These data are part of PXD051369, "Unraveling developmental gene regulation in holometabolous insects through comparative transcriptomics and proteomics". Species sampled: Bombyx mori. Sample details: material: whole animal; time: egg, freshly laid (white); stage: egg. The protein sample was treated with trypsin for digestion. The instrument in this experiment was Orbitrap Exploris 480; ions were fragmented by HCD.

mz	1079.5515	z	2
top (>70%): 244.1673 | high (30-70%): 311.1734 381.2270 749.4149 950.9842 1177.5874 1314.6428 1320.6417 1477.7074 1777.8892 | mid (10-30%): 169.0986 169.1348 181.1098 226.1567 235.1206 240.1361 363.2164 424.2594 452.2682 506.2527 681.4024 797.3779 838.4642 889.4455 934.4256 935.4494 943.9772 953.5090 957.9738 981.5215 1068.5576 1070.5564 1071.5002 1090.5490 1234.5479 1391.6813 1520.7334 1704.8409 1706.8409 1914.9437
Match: VSAPVNLYHSHDAW[+15.9949]LAHPK, probability 0.90
PTMs: oxidation on W14 | Error: +6.0 ppm | Matched intensity: 81% | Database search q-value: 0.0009 | Organism: Bombyx mori
Identified fragments:
244.17	y2
381.23	y3
452.27	y4
838.46	y7
1090.55	y9
1177.59	y10
1314.64	y11
1477.71	y12
1704.84	y14
950.98	y16++
681.40	b7
981.52	b9
1068.56	b10
1320.64	b12
1391.68	b13
797.38	b14++
1706.84	b15
1777.89	b16
889.45	b16++
1914.94	b17
957.97	b17++
226.16	y2-H2O
363.22	y3-H2O
169.10	b2-H2O
240.14	b3-H2O
1070.56	p-H2O++
235.12	HP internal
311.17	PVN internal
424.26	PVNL internal